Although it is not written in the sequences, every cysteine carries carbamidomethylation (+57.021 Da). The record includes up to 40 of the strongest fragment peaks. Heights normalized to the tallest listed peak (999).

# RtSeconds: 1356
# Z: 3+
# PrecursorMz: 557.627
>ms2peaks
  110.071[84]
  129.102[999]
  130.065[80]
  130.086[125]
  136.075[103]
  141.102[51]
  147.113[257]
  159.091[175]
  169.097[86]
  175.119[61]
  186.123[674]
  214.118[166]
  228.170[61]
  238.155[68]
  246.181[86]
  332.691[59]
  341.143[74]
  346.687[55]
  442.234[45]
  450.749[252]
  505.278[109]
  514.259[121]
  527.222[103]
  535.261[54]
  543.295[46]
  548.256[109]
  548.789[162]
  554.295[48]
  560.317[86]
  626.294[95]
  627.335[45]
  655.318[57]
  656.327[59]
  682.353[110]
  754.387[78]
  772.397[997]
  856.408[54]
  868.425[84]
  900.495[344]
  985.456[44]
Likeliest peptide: GMRPLHYAAWQGRK (confidence 0.60)
Neutral mass: 1669.859 Da
Fragment annotation: y1 = 147.113; b6²⁺ = 346.687; b11²⁺ = 656.327; y1-H2O = 129.102; y1-NH3 = 130.086; b13-NH3²⁺ = 754.387; imm H = 110.071; imm Y = 136.075; imm W = 159.091
Looks chimeric with: NVKPDQWVK, 2+, precursor 557.31. Ions: b2 = 214.118; y2 = 246.181; b5 = 554.295; y4 = 560.317; b6 = 682.353; y6 = 772.397; y7 = 900.495

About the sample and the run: The study covers Homo sapiens and Mus musculus. Conditions of this sample: strain: C57BL/6; material: cerebellum; genotype: wild type; extract: whole tissue lysate (8 M urea); method: Orbitrap Exploris 480. Enzymatic digestion was performed using trypsin. Fragmentation was done with HCD.